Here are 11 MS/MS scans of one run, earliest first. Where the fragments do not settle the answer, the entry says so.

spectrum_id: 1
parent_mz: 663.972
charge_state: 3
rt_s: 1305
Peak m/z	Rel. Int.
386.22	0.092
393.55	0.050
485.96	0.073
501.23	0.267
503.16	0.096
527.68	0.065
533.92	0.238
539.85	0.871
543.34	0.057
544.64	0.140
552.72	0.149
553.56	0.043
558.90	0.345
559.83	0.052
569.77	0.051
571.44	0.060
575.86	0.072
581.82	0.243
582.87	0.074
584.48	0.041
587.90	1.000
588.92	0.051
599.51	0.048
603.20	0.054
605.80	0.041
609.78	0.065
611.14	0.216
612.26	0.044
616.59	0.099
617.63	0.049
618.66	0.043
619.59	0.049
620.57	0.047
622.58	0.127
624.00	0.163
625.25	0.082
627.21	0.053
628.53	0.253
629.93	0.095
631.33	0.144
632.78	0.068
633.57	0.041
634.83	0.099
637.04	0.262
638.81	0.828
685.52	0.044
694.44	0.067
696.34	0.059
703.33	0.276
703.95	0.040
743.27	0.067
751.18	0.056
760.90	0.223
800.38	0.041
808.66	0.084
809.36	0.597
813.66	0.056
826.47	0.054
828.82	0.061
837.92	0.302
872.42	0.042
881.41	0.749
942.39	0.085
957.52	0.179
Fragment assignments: 503.16 -> y5 | 631.33 -> y6 | 501.23 -> y10²⁺ | 544.64 -> y11²⁺ | 638.81 -> y13²⁺ | 703.33 -> y14²⁺ | 760.90 -> y15²⁺ | 809.36 -> y16²⁺ | 837.92 -> y17²⁺ | 558.90 -> y17³⁺ | 881.41 -> y18²⁺ | 629.93 -> y13-H2O²⁺ | 587.90 -> y18³⁺ or y12²⁺
Candidate: EVSGPN[+0.9840]ETSSPGSEKPSGSR
How sure: probable, 95%
Chemical formula: C79H128N24O36
Explained intensity: 50%
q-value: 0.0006
Protein match: SRC kinase signaling inhibitor 1 (Srcin1, Q9QWI6)
Residues: 1213-1232
Species: Mus musculus

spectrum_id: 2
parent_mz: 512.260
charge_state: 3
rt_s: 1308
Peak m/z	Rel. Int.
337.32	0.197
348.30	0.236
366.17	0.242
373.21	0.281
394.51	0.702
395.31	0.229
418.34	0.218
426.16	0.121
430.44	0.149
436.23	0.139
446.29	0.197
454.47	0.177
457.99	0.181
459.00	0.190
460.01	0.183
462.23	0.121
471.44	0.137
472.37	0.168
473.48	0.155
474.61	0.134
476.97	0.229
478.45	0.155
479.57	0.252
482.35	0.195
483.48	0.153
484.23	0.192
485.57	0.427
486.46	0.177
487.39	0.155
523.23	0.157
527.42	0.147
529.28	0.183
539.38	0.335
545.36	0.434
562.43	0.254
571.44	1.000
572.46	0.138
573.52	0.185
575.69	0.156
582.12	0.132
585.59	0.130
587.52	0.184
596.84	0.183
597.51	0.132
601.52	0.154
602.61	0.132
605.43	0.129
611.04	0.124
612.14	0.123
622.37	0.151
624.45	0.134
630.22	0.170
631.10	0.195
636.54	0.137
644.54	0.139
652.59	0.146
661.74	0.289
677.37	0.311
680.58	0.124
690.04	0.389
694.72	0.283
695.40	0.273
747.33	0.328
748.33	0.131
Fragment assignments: 446.29 -> y4 | 394.51 -> y7²⁺ | 539.38 -> y10²⁺ | 596.84 -> y11²⁺ | 690.04 -> y13²⁺ | 747.33 -> b7 | 644.54 -> b12²⁺ | 545.36 -> y5 or b10²⁺ | 748.33 -> b7 iso1
Candidate: [+27.9949]-KGEDSSDDKVVVTK
How sure: uncertain, 60%
Other contenders: K[+27.9949]GEDSSDDKVVVTK [outside chance, 30%]
Protein match: Neurofilament medium polypeptide (Nefm, P08553)
Residues: 775-788
Species: Mus musculus

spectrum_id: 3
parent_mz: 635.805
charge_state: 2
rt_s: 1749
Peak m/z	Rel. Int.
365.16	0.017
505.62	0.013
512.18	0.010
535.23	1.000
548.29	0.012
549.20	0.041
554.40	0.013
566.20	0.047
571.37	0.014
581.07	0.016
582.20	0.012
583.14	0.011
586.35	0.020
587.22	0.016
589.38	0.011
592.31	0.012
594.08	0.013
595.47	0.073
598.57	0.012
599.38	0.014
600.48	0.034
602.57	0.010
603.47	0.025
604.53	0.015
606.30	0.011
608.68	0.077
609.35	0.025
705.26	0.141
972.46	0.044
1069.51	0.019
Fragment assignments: 705.26 -> y7 | 972.46 -> y10 | 535.23 -> y11²⁺ | 566.20 -> b6 | 549.20 -> b6-NH3
Candidate: SNPPGIPS[+27.9949]SGSSR
How sure: outside chance, 10%
Other contenders: SNPPGIPSS[+27.9949]GSSR [outside chance, 10%]; SNPPGIPSSGS[+27.9949]SR [outside chance, 10%]; SNPPGIPSSGSS[+27.9949]R [outside chance, 10%]

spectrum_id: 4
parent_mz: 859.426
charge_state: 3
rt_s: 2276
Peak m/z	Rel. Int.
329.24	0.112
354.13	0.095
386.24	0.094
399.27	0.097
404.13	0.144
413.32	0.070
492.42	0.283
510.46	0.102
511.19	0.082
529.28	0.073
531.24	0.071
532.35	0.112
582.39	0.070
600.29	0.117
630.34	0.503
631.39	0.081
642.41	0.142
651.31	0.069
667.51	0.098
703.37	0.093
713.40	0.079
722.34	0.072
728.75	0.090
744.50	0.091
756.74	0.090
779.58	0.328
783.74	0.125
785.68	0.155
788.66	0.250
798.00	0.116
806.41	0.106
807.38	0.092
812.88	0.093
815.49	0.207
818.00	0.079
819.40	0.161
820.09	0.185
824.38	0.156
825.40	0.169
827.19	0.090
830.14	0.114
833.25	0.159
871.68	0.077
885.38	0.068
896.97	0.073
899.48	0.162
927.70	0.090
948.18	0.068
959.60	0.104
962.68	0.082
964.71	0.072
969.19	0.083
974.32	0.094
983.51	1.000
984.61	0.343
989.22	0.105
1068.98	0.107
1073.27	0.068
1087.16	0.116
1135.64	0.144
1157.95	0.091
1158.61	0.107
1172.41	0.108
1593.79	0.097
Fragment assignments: 630.34 -> y6 | 815.49 -> y8 | 983.51 -> y10 | 492.42 -> y10²⁺ | 820.09 -> y17²⁺ | 989.22 -> y21²⁺ | 1087.16 -> y23²⁺ | 404.13 -> b5 | 600.29 -> b7 | 703.37 -> b16²⁺ | 1593.79 -> b18 | 974.32 -> b22²⁺ | 1073.27 -> b24²⁺ | 1157.95 -> b26²⁺ | 386.24 -> b5-H2O | 582.39 -> b7-H2O | 631.39 -> y6 iso1 | 984.61 -> y10 iso1
Candidate: SSGATPVSGPPPPS[+27.9949]ASSTPAGQPTAVSR
How sure: outside chance, 15%
Other contenders: SSGATPVSGPPPPSAS[+27.9949]STPAGQPTAVSR [outside chance, 15%]

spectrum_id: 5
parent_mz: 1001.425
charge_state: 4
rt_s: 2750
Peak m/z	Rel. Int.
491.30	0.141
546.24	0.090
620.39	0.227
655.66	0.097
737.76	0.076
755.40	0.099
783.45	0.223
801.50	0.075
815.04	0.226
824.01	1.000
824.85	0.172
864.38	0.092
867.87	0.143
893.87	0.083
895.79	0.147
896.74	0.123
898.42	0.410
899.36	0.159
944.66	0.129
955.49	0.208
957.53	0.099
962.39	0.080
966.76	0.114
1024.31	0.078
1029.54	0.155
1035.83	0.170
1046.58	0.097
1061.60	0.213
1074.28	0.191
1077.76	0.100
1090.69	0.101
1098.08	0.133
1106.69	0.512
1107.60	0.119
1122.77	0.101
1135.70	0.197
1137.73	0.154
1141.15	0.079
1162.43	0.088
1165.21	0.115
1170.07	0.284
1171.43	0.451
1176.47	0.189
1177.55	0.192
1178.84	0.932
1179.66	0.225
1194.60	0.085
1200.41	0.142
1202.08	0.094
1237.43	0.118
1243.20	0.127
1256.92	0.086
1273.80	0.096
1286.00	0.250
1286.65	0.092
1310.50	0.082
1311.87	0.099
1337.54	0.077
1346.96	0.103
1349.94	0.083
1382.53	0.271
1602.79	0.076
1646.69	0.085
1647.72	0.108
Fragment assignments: 491.30 -> y4 | 620.39 -> y5 | 783.45 -> y6 | 898.42 -> y7 | 1061.60 -> y8 | 1176.47 -> y9 | 1646.69 -> y13 | 824.01 -> y13²⁺ | 1024.31 -> y18²⁺ | 1137.73 -> y20²⁺ | 1382.53 -> y24²⁺ | 546.24 -> b6 | 962.39 -> b10 | 1310.50 -> b13 | 1106.69 -> b21²⁺ | 1135.70 -> b22²⁺ | 1178.84 -> b23²⁺ | 1349.94 -> b26²⁺ | 1171.43 -> b32³⁺ | 1098.08 -> b21-H2O²⁺ | 1170.07 -> b23-H2O²⁺ | 1035.83 -> b29³⁺ or b19²⁺ | 899.36 -> y7 iso1 | 1647.72 -> y13 iso1
Candidate: DSGGKTPGDFNYAYQKPEN[+0.9840]AAGSPDEEDYDYESQEK
How sure: uncertain, 50%
Other contenders: DSGGKTPGDFNYAYQKPENAAGSPDEEDYDYESQEK isolated at M+1 [outside chance, 30%]; DSGGKTPGDFNYAYQ[+0.9840]KPENAAGSPDEEDYDYESQEK [outside chance, 5%]
Protein match: Microtubule-associated protein 1B (Map1b, P14873)
Residues: 1855-1890
Species: Mus musculus

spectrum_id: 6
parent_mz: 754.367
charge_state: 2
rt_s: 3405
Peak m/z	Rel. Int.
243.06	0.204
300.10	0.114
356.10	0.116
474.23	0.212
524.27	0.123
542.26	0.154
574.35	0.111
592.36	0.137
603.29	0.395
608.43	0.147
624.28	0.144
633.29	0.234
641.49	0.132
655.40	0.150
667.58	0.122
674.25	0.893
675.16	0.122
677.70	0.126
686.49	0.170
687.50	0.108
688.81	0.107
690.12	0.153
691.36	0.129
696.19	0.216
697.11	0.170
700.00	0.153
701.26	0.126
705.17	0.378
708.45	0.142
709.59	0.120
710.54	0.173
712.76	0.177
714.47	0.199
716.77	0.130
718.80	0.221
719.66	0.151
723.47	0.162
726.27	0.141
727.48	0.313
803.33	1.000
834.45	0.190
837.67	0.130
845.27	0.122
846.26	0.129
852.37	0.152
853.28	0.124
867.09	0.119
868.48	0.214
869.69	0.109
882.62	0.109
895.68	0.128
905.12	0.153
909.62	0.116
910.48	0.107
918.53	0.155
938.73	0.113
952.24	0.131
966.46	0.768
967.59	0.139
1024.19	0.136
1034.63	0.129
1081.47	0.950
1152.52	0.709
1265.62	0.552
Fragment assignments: 474.23 -> y4 | 603.29 -> y5 | 674.25 -> y6 | 803.33 -> y7 | 966.46 -> y8 | 1081.47 -> y9 | 1152.52 -> y10 | 1265.62 -> y11 | 633.29 -> y11²⁺ | 243.06 -> b2 | 356.10 -> b3 | 542.26 -> b5 | 834.45 -> b7 | 524.27 -> b5-H2O | 675.16 -> y6 iso1 | 967.59 -> y8 iso1
Candidate: LELADYEAEN[+0.9840]LAR
How sure: probable, 90%
Chemical formula: C65H102N16O25
Explained intensity: 48%
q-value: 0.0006

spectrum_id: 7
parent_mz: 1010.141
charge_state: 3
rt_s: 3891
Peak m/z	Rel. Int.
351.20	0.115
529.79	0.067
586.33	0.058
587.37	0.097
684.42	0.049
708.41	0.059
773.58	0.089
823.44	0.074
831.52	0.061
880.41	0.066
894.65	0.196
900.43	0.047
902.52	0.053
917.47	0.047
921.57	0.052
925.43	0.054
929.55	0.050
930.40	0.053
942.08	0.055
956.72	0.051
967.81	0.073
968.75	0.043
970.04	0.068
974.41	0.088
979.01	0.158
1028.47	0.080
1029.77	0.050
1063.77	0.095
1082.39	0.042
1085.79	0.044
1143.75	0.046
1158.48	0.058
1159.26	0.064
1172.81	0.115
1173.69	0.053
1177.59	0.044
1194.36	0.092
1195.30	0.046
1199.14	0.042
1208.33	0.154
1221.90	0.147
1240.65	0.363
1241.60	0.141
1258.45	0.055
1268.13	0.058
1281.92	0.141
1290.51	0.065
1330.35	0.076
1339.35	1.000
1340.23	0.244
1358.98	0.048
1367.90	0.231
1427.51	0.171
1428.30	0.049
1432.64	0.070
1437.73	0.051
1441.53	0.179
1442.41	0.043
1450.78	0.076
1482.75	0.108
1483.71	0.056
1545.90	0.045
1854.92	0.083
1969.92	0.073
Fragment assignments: 351.20 -> y3 | 684.42 -> y6 | 831.52 -> y7 | 902.52 -> y8 | 529.79 -> y9²⁺ | 587.37 -> y10²⁺ | 1432.64 -> y13 | 1545.90 -> y14 | 773.58 -> y14²⁺ | 894.65 -> y16²⁺ | 1221.90 -> y22²⁺ | 586.33 -> b5 | 900.43 -> b8 | 1028.47 -> b9 | 1240.65 -> b11 | 1482.75 -> b13 | 1854.92 -> b17 | 1969.92 -> b18 | 1063.77 -> b19²⁺ | 1172.81 -> b21²⁺ | 1208.33 -> b22²⁺ | 1281.92 -> b23²⁺ | 1339.35 -> b24²⁺ | 1367.90 -> b25²⁺ | 1441.53 -> b26²⁺ | 1199.14 -> b22-H2O²⁺ | 1330.35 -> b24-H2O²⁺ | 1241.60 -> b11 iso1 | 1483.71 -> b13 iso1
Candidate: VGWSRPGC[+57.0215]QPDLELGSDDRAFAFDGFK isolated at M+1
How sure: secure, 98%
Chemical formula: C134H195N37O42S
Explained intensity: 63%
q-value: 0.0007
Protein match: Ryanodine receptor 2 (Ryr2, E9Q401)
Residues: 1115-1141
Species: Mus musculus

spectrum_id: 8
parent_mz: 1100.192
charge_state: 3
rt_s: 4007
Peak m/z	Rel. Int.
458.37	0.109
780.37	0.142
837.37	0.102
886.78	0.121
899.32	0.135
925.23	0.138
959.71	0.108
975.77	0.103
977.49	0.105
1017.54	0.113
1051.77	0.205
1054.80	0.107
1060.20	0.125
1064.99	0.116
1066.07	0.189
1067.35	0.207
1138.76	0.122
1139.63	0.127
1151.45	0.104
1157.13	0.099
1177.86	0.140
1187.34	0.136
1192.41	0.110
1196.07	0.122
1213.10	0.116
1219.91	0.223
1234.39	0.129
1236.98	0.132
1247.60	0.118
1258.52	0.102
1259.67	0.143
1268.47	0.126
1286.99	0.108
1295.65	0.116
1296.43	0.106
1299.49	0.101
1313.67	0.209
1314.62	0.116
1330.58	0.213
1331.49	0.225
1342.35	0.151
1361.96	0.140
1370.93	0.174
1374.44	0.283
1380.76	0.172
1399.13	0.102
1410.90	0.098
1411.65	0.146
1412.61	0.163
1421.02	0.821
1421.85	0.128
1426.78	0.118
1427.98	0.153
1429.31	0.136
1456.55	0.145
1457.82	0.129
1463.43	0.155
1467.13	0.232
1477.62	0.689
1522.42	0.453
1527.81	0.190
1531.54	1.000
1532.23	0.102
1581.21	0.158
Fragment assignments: 458.37 -> y4 | 959.71 -> y15²⁺ | 1051.77 -> y17²⁺ | 1259.67 -> y21²⁺ | 1330.58 -> y23²⁺ | 1374.44 -> y24²⁺ | 1467.13 -> y26²⁺ | 1531.54 -> y27²⁺ | 1581.21 -> y28²⁺ | 780.37 -> b8 | 1067.35 -> b11 | 1380.76 -> b14 | 1527.81 -> b15 | 886.78 -> b17²⁺ | 1421.02 -> b25²⁺ | 1477.62 -> b26²⁺ | 1522.42 -> y27-H2O²⁺
Candidate: HVEGQSAAASEEALFPFC[+57.0215]REPSYFEIPTK isolated at M+1
How sure: secure, 99%
Chemical formula: C148H217N37O47S
Explained intensity: 46%
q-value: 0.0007
Protein match: Centrosomal protein of 170 kDa (Cep170, Q6A065)
Residues: 217-245
Species: Mus musculus

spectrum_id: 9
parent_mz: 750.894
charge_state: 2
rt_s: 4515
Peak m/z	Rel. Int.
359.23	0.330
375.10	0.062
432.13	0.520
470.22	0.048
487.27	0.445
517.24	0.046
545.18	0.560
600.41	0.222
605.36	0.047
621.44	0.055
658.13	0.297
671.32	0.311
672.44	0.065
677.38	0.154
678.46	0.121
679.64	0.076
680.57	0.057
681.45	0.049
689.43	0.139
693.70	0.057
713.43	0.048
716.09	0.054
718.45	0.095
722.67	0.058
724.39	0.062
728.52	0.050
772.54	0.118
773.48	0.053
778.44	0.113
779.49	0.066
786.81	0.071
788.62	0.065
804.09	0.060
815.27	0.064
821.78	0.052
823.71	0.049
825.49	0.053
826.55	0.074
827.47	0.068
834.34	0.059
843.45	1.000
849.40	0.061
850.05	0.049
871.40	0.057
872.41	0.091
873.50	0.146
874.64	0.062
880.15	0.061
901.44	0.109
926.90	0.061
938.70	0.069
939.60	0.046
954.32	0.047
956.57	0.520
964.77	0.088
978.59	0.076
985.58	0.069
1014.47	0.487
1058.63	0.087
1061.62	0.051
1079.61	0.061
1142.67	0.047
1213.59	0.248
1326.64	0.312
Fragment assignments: 375.10 -> y3 | 689.43 -> y7 | 788.62 -> y8 | 901.44 -> y9 | 1014.47 -> y10 | 1142.67 -> y11 | 359.23 -> b3 | 487.27 -> b4 | 600.41 -> b5 | 713.43 -> b6 | 1213.59 -> b12 | 1326.64 -> b13 | 470.22 -> b4-NH3
Candidate: [+27.9949]-AVC[+57.0215]QLLVDAGASLR
How sure: probable, 90%
Chemical formula: C63H109N19O21S
Explained intensity: 29%
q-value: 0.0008

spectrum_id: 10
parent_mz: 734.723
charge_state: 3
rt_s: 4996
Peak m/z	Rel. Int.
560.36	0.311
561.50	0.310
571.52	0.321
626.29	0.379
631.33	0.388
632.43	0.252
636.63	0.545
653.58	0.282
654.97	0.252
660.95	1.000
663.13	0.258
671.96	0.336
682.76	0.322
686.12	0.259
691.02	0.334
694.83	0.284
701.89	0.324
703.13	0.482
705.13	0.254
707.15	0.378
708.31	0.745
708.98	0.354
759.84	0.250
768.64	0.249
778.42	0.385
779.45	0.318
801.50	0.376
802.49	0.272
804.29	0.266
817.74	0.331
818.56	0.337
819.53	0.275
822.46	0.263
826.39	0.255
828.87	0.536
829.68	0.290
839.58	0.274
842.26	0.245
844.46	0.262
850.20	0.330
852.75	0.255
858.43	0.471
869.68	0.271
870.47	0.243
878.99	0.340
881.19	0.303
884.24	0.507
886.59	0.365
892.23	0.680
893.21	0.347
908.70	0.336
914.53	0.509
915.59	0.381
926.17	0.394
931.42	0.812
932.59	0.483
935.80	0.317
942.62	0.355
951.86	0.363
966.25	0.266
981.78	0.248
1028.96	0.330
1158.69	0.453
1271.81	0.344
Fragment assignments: 931.42 -> y8 | 801.50 -> b7 | 914.53 -> b8 | 1158.69 -> b10 | 1271.81 -> b11 | 636.63 -> b11²⁺ | 951.86 -> b16²⁺ | 915.59 -> b8 iso1 | 932.59 -> y8 iso1
Candidate: [+27.9949]-LKAPFSELPFLPLYQEPGQ
How sure: favoured, 75%
Other contenders: LKAPFS[+27.9949]ELPFLPLYQEPGQ [outside chance, 15%]

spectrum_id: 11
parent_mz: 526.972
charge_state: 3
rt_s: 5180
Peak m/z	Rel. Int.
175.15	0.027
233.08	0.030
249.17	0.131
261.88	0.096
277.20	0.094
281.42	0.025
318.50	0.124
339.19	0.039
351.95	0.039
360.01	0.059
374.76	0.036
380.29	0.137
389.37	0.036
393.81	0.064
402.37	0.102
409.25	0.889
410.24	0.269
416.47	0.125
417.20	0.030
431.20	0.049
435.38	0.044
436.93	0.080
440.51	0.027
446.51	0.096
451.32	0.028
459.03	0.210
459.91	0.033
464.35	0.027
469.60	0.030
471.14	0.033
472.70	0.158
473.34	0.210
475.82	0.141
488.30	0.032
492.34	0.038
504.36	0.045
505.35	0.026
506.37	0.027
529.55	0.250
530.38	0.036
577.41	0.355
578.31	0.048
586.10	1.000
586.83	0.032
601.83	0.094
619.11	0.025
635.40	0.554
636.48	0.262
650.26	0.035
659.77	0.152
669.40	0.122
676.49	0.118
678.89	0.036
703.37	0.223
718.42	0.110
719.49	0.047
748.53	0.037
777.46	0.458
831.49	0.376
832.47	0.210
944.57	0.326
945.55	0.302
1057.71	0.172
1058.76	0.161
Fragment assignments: 175.15 -> y1 | 409.25 -> y3 | 261.88 -> y4²⁺ | 635.40 -> y5 | 318.50 -> y5²⁺ | 748.53 -> y6 | 374.76 -> y6²⁺ | 669.40 -> y11²⁺ | 446.51 -> y11³⁺ | 718.42 -> b6 | 831.49 -> b7 | 416.47 -> b7²⁺ | 944.57 -> b8 | 472.70 -> b8²⁺ | 1057.71 -> b9 | 529.55 -> b9²⁺ | 586.10 -> b10²⁺ | 703.37 -> b12²⁺ | 504.36 -> y4-H2O | 410.24 -> y3 iso1 | 636.48 -> y5 iso1 | 719.49 -> b6 iso1 | 832.47 -> b7 iso1
Candidate: [+27.9949]-VDPLHQLILLFSR
How sure: favoured, 75%

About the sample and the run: The study covers Mus musculus and Rattus norvegicus. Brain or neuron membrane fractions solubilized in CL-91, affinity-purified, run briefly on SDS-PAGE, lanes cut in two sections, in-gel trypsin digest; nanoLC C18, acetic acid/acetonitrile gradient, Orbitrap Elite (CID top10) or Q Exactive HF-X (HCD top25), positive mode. Sample conditions: material: brain membrane fraction; treatment: affinity purification with anti-GBRG2; method: Orbitrap Elite, CID top10. Enzyme used for proteolysis: trypsin. MS2 resolution: low (0.5 m/z tolerance).